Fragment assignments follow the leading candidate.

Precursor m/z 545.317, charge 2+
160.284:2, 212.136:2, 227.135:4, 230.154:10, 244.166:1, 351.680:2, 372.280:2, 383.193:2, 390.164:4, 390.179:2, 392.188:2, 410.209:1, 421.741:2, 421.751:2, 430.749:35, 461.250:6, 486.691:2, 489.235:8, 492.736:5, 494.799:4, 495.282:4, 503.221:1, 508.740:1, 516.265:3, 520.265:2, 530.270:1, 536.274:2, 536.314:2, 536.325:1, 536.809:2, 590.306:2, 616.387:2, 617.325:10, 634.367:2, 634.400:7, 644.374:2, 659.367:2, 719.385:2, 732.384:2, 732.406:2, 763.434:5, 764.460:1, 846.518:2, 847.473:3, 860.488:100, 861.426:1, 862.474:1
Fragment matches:
244.17,y2
634.40,y5
763.43,y6
860.49,y7
430.75,y7^2
494.80,y8^2
230.15,b2
227.14,y2-NH3
421.74,y7-H2O^2
212.14,b2-H2O
536.31,precursor-H2O^2
536.81,precursor-NH3^2
390.16,int PEY
489.24,int PEYV
Ranking:
* TKPEYVKPK | good
Modified residues: none; Formula: C51H84N12O14; Share of listed intensity explained: 71%; Bonds covered: 5 of 8; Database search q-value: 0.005; Source protein: Calcium-activated chloride channel regulator 1 (CLCA1, F1MGZ5); Position in protein: 87-95; Organism: Bos taurus

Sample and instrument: The sample was prepared from Bos taurus. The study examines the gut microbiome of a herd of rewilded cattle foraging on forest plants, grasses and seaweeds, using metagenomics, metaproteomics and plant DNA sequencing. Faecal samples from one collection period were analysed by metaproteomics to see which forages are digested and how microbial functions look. Conditions of this sample: material: feces; setting: rewilded free-ranging herd, forest and coastal foraging; extract: microbial cell protein, in-gel tryptic digest. Digestion: trypsin. Spectra were acquired on timsTOF Pro.